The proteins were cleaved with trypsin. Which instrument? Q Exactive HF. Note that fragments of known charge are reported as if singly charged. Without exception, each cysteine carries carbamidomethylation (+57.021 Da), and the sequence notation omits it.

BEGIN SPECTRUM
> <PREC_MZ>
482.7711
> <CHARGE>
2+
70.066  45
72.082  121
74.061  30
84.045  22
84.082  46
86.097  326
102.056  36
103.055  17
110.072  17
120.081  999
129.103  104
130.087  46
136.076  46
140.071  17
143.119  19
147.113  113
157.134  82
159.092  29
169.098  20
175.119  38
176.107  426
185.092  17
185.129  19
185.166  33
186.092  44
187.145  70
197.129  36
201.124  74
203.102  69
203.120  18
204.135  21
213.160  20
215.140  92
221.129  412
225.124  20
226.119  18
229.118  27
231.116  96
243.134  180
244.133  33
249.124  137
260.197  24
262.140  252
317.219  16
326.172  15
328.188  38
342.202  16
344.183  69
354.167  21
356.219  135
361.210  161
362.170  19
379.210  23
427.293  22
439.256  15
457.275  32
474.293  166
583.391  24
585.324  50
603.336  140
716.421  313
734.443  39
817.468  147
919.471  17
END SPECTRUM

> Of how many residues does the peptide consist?
Number of residues: 8.

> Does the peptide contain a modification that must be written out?
The answer is no.

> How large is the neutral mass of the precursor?
Evaluating 2 × (m/z − 1.00728) gives 963.528 Da.

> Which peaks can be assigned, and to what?
72.08 -> imm. V, 74.06 -> imm. T, 84.05 -> imm. E-H2O, 84.08 -> imm. K-NH3, 86.10 -> imm. L/I, 102.06 -> imm. E, 120.08 -> imm. F, 129.10 -> y1-H2O, 130.09 -> y1-NH3, 147.11 -> y1, 185.17 -> int LV-CO, 187.15 -> int TL-CO, 197.13 -> int TL-H2O, 213.16 -> int LV, 215.14 -> int TL, 221.13 -> a2, 225.12 -> int LE-H2O, 231.12 -> b2-H2O, 243.13 -> int LE, 249.12 -> b2, 262.14 -> y2, 328.19 -> int LVD, 342.20 -> int ELV, 344.18 -> y3-NH3, 356.22 -> int LEL, 361.21 -> y3, 474.29 -> y4, 585.32 -> y5-H2O, 603.34 -> y5, 716.42 -> y6, 817.47 -> y7

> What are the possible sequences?
1. FTLELVDK 99%

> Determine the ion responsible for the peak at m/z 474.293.
mz=474.293; ion=y4; description=the last 4 residues (LVDK), charge 1+

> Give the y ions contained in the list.
y1, y2, y3, y4, y5, y6 and y7.

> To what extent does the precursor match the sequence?
Against the calculated m/z of 482.7711, the error is -0.1 ppm.

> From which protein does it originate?
Leukotriene A-4 hydrolase homolog (SMACR_09169, A0A8S9A0X3), residues 775 to 782.